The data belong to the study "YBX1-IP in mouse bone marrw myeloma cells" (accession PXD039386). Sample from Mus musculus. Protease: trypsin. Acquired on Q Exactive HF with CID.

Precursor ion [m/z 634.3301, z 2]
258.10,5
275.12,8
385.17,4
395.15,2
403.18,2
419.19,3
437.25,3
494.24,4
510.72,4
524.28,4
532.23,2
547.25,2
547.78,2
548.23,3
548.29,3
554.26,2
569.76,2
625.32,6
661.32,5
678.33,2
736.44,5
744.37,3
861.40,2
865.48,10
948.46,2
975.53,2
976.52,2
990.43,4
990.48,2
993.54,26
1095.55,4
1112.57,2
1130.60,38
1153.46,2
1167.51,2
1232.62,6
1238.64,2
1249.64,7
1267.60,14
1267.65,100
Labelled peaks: y3 +VYR at 437.25 | y4 +S at 524.28 | y6 +VI at 736.44 | y7 +E at 865.48 | y8 +Q at 993.54 | y9 +H at 1130.60 | b2 +HH at 275.12 | b3 +Q at 403.18 | b4 +E at 532.23 | b6 +VI at 744.37 | y8-H2O at 975.53 | y8-NH3 at 976.52 | y9-H2O at 1112.57 | b3-H2O at 385.17 | p-H2O++ at 625.32 | p at 1267.65
Sequence: HHQEVISVYR (prob. 0.99)
Modifications: none
Chemical formula: C56H86N18O16
Monoisotopic mass: 1266.6469 Da
Precursor mass error: -1.0 ppm
Matched intensity: 72%
Bonds covered: 6 of 9
Observed mass: 1266.646 Da
Order not fixed by the main ion series: V5-I6, V8-R10